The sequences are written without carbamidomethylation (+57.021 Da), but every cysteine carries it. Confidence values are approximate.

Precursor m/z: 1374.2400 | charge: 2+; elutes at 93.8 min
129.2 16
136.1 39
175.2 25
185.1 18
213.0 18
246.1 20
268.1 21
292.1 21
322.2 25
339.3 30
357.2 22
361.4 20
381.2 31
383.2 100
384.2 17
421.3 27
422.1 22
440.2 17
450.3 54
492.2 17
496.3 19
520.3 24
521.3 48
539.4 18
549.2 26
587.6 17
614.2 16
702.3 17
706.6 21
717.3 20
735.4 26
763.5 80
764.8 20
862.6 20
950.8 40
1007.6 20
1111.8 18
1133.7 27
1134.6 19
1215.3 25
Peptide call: VVSAYQSLPIGDPSAEGTLVGPLIHAR (90%)
Mods: none
Theoretical neutral mass: 2746.4654 Da
Mass error: +0.0 ppm
Bond coverage: 12 of 26
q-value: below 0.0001
From protein: aldehyde dehydrogenase (NAD(+)) (pcd, I7G4T8)
Measured neutral mass: 2746.465 Da
Order not shown by the fragments: V1-A4, Q6-S7, P9-E16, G17-L19, P22-L23
Annotated peaks: 136.1 [imm. Y], 175.2 [y1], 246.1 [y2], 268.1 [b3-H2O], 339.3 [b4-H2O], 357.2 [b4], 383.2 [y3], 384.2 [y3 iso1], 496.3 [y4], 520.3 [b5], 706.6 [y6], 717.3 [b7-H2O], 735.4 [b7], 763.5 [y7], 862.6 [y8], 950.8 [y19++], 1007.6 [y20++], 1133.7 [y11], 1134.6 [y11 iso1]

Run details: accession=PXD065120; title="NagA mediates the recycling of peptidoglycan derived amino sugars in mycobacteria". Derived from Mycolicibacterium smegmatis. Recorded for this sample: material: whole cells; medium: Middlebrook 7H9; time: mid-exponential phase (OD600 0.8); genotype: wild type. Proteolytic enzyme: trypsin. Data acquired on Orbitrap Fusion. The fragment scans are low resolution (about ±0.5 m/z).